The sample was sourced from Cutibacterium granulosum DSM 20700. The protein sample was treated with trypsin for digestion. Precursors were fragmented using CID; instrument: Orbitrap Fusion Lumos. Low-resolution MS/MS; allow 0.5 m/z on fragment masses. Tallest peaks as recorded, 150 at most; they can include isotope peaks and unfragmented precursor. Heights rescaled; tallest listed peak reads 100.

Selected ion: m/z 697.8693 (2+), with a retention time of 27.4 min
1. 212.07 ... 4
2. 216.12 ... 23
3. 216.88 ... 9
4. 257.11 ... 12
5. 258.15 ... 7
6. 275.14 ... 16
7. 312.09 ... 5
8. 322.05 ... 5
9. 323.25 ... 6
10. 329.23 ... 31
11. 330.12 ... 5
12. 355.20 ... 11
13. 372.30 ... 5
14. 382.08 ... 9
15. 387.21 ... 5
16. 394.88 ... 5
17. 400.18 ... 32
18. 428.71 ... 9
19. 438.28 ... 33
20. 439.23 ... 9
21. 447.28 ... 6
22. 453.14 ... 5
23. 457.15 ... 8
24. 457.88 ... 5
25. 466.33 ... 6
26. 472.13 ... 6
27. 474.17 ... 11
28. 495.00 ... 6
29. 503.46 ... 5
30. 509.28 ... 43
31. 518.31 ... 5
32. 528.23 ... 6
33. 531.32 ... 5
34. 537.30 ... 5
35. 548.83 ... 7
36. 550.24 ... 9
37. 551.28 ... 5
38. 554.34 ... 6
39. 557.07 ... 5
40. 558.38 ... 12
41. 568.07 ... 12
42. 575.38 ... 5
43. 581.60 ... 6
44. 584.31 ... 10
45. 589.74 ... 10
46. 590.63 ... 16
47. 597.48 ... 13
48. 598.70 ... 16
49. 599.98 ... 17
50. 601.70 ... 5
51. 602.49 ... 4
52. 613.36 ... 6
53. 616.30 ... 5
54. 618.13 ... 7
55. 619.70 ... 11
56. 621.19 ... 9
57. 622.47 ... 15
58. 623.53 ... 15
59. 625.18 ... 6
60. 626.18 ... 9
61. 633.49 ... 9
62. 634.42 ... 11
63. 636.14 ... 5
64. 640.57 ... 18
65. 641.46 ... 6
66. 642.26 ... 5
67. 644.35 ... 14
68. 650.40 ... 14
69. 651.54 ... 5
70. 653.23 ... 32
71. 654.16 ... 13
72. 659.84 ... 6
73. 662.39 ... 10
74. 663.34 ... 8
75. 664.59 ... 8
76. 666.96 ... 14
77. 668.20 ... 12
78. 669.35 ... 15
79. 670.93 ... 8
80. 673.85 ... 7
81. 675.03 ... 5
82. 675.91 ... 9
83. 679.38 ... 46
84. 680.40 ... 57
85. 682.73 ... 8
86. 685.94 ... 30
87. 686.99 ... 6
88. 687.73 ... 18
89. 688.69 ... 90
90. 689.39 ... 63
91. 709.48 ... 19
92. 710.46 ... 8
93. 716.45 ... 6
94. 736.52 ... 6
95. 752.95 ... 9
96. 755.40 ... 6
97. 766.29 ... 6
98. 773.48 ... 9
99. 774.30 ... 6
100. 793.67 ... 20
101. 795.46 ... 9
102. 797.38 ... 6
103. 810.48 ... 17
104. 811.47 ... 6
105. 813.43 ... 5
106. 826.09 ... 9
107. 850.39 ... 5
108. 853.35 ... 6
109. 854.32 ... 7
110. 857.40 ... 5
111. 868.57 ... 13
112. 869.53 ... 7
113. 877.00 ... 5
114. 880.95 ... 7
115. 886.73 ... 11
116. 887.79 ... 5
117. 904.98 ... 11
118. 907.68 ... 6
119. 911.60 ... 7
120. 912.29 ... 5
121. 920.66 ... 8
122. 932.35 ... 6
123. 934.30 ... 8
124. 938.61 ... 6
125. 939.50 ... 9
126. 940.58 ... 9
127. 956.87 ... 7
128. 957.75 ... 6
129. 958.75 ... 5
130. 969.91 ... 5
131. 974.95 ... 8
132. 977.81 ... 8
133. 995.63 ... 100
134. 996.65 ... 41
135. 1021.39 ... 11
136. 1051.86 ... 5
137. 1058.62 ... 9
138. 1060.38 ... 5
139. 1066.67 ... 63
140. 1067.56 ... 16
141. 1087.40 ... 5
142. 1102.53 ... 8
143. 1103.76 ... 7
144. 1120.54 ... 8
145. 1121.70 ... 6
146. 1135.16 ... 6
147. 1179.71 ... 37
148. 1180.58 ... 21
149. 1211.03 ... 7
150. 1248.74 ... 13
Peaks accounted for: y9 = 995.63, prec-H2O++ = 688.69, y10 = 1066.67, y4 = 509.28, y9 iso1 = 996.65, y11 = 1179.71, y3 = 438.28, b4 = 400.18, b3 = 329.23, b2 = 216.12, y11 iso1 = 1180.58, y6 = 709.48, y7 = 810.48, y2 = 275.14, y10 iso1 = 1067.56, b7-NH3 = 669.35, y5 = 622.47, b9-H2O = 868.57, b12 = 1248.74, y2-H2O = 257.11, y6++ = 355.20, b10-H2O = 939.50, b8 = 773.48, y6 iso1 = 710.46, b11-H2O = 1102.53, b11 = 1120.54, b8-H2O = 755.40, b11 iso1 = 1121.70, y8 = 938.61, b8 iso1 = 774.30, y7 iso1 = 811.47, a4 = 372.30
Assignment: SQLAGQTSIAYQK
Confidence in the match: secure, 99%
Chemical formula: C60H99N17O21
Calculated mass: 1393.7201 Da
Mass error: +2.8 ppm
Matched intensity: 40%
Bond coverage: 11 of 12
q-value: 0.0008
Measured neutral mass: 1393.724 Da
Termini: one end was not made by the enzyme